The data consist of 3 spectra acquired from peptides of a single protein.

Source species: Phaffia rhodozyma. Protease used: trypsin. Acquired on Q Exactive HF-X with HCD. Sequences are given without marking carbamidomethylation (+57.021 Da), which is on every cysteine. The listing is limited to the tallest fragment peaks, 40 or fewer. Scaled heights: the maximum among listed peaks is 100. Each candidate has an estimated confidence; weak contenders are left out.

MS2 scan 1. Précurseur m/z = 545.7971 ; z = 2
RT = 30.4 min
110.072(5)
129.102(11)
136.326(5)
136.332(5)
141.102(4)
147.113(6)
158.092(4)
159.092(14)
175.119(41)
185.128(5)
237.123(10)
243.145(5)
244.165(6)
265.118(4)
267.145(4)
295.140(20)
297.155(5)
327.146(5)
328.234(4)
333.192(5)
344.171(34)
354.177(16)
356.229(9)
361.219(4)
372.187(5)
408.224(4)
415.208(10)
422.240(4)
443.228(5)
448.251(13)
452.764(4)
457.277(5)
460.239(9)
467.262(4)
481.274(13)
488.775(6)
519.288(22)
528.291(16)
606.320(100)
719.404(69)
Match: (ac)-SK(gg)LSASSVR - 99%
Fragment ions: 606.320 (y6) | 719.404 (y7) | 175.119 (y1) | 519.288 (y5) | 354.177 (b2-H2O) | 481.274 (y8^2) | 448.251 (y4) | 356.229 (internal K(gg)L) | 372.187 (b2) | 457.277 (a3) | 328.234 (internal K(gg)L-CO) | 158.092 (y1-NH3) | 467.262 (b3-H2O) | 361.219 (y3)

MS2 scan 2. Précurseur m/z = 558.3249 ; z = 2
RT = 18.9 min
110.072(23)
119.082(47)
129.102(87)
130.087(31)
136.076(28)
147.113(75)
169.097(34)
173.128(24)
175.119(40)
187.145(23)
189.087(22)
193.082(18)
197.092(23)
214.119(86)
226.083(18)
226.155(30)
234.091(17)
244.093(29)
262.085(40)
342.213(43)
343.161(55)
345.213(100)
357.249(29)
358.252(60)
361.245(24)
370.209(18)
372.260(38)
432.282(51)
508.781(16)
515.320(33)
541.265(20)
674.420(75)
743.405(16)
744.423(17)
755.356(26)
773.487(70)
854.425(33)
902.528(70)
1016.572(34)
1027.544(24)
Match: VNEVK(gg)ATIK - 99%
Fragment ions: 129.102 (y1-H2O) | 214.119 (b2) | 674.420 (y5) | 147.113 (y1) | 902.528 (y7) | 773.487 (y6) | 343.161 (b3) | 432.282 (y4) | 1016.572 (y8) | 130.087 (y1-NH3) | 361.245 (y3) | 197.092 (b2-NH3)

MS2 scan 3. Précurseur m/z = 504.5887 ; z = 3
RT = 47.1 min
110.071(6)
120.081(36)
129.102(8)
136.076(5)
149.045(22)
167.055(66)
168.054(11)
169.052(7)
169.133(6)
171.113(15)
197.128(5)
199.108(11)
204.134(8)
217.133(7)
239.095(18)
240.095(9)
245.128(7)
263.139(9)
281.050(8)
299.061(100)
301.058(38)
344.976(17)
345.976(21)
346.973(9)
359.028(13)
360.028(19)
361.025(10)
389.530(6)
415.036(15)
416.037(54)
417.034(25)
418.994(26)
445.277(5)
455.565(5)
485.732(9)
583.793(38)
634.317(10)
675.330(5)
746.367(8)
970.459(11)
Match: FPTPVSHADDLQGK - 99%
Fragment ions: 583.793 (y11^2) | 120.081 (Imm-F) | 970.459 (y9) | 634.317 (y12^2) | 485.732 (y9^2) | 204.134 (y2) | 746.367 (y7) | 129.102 (y1-H2O) | 217.133 (a2) | 245.128 (b2) | 389.530 (y11^3) | 110.071 (Imm-H) | 455.565 (y13^3) | 675.330 (y6) | 445.277 (y4)

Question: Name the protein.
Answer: Ribosomal protein (A0A0F7SE76).

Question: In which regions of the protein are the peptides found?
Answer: SKLSASSVR (2-10), FPTPVSHADDLQGK (136-149), VNEVKATIK (150-158).

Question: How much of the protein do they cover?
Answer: covered=32; length=219 residues; coverage=15%